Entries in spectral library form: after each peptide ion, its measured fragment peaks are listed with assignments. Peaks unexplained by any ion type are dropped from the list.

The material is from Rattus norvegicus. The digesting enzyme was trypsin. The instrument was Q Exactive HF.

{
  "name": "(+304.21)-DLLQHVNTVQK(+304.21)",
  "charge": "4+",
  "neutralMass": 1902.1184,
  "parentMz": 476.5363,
  "masses": [110.071,198.087,209.140,214.119,216.098,226.164,237.135,266.125,297.156,305.214,315.167,351.177,365.193,420.241,447.261,451.320,452.226,478.276,479.237,505.331,533.325,553.817,561.369,562.352,579.378,618.414,646.409,746.474,756.457,774.468,883.532,894.500,911.527,982.601,1010.595,1096.644,1107.612,1124.638,1197.692,1207.675,1225.686,1306.745],
  "heights": [0.65,0.01,0.03,0.01,0.01,0.04,0.05,0.02,0.02,0.11,0.01,0.03,0.02,0.20,0.03,0.46,0.02,0.01,0.02,0.02,0.34,0.01,0.19,0.42,0.64,0.02,0.30,0.05,0.01,1.00,0.15,0.03,0.83,0.10,0.43,0.08,0.03,0.65,0.07,0.56,0.19,0.01],
  "assignment": ["imm(H)","int(NT-18)","int(HV-28)","int(VN)","int(NT)","y1(2+)","int(HV)","int(QH)","int(VNT-18)","whole tag","int(VNT)","int(HVN)","int(QHV)","b1","b5-18(2+)","y1","int(HVNT)","int(LQHV)","int(QHVN)","a2","b2","b7-18(2+)","y2-18","y2-17","y2","a3","b3","a4","b4-18","b4","a5","b5-17","b5","a6","b6","a7","b7-17","b7","a8","b8-18","b8","b9-18"]
}
Posterior probability: 99%

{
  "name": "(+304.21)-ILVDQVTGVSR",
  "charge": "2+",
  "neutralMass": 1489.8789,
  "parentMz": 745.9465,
  "masses": [112.087,158.093,175.119,245.125,262.151,305.215,343.161,390.304,418.241,418.299,456.246,502.262,519.288,531.383,618.357,630.451,728.404,729.389,736.943,861.443,873.536,960.511,972.605,1073.594,1130.675],
  "heights": [0.07,0.09,0.47,0.19,0.09,0.46,0.08,0.42,0.13,0.68,0.06,0.08,0.14,0.47,0.12,0.34,0.17,0.21,0.12,0.33,0.46,0.41,0.17,1.00,0.10],
  "assignment": ["imm(R-17)","y1-17","y1","y2-17","y2","whole tag","int(VDQ)","a1","y4","b1","int(LVDQ)","y5-17","y5","b2","y6","b3","y7-18","y7-17","p-18(2+)","y8","b5","y9","b6","y10","b8"]
}
Posterior probability: 99%

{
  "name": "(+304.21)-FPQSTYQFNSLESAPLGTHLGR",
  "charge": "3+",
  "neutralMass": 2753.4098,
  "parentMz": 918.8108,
  "masses": [110.071,120.081,136.076,173.128,175.119,183.149,201.123,202.082,211.144,226.119,232.141,243.134,248.140,262.119,276.134,292.129,305.215,331.141,345.225,349.151,390.178,393.176,424.288,452.283,482.284,549.337,583.331,619.355,640.353,649.400,677.395,705.321,736.436,746.416,753.438,764.427,832.479,833.461,837.480,847.464,850.490,865.474,921.527,991.540,1000.543,1008.559,1010.527,1028.538,1119.589,1120.575,1128.604,1137.602,1156.597,1250.687,1275.674,1303.666,1319.703,1337.719,1417.709,1434.738,1451.762,1486.726,1504.740,1581.809,1598.830,1709.862,1726.887],
  "heights": [0.11,0.14,0.33,0.03,0.05,0.04,0.02,0.05,0.02,0.05,0.07,0.02,0.02,0.05,0.02,0.11,0.07,0.04,0.04,0.04,0.02,0.02,0.05,0.57,0.06,0.03,0.04,0.02,0.16,0.05,0.37,0.04,0.02,0.19,0.08,0.19,0.03,0.08,0.04,0.43,1.00,0.41,0.25,0.03,0.06,0.50,0.21,0.33,0.11,0.03,0.04,0.54,0.35,0.21,0.02,0.19,0.05,0.22,0.05,0.07,0.23,0.08,0.11,0.04,0.17,0.03,0.05],
  "assignment": ["imm(H)","imm(F)","imm(Y)","int(SL-28)","y1","int(PL-28)","int(SL)","int(NS)","int(PL)","int(PQ)","y2","int(LE)","int(QF-28)","int(FN)","int(QF)","int(YQ)","whole tag","int(FNS-18)","y3","int(FNS)","int(QFN)","int(TYQ)","a1","b1","y4","b2","y5","int(PLGTHL)","y6","a3","b3","int(PQSTYQ)","a4","b4-18","y7","b4","y8-18","y8-17","a5","b5-18","y8","b5","y9","y10-17","a6","y10","b6-18","b6","y11-18","y11-17","a7","y11","b7","y12","a8","b8","y13-18","y13","b9","y14-17","y14","b10-18","b10","y15-17","y15","y16-17","y16"]
}
Posterior probability: 99%